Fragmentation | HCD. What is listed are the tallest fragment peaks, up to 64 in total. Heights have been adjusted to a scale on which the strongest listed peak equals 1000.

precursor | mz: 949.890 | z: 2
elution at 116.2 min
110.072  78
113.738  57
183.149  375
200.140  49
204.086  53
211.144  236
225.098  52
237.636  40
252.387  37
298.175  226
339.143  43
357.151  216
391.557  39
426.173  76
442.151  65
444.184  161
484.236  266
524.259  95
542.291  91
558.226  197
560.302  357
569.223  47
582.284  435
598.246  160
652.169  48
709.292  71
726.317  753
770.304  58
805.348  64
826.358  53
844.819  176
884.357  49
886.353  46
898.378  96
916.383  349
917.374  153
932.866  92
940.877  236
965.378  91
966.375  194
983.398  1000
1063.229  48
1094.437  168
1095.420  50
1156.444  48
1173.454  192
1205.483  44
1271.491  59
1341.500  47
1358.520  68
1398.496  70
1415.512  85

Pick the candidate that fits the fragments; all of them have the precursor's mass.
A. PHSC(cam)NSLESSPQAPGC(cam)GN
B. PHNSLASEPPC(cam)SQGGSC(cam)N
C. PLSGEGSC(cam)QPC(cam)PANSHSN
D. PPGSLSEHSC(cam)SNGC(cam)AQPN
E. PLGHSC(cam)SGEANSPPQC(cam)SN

PLSGEGSC(cam)QPC(cam)PANSHSN, choice C.

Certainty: 99%
Peak labels:
y3	357.15
y4	444.18
y5	558.23
y7	726.32
y8	886.35
y9	983.40
y11	1271.49
y12	1358.52
y16++	844.82
b2	211.14
b3	298.18
b5	484.24
b9	916.38
b11	1173.45
y3-H2O	339.14
y4-H2O	426.17
y7-NH3	709.29
y9-H2O	965.38
y9-NH3	966.38
y10-NH3	1094.44
y12-NH3	1341.50
b8-H2O	770.30
b9-H2O	898.38
b11-NH3	1156.44
a2	183.15
parent-H2O++	940.88
internal SH	225.10
imm. H	110.07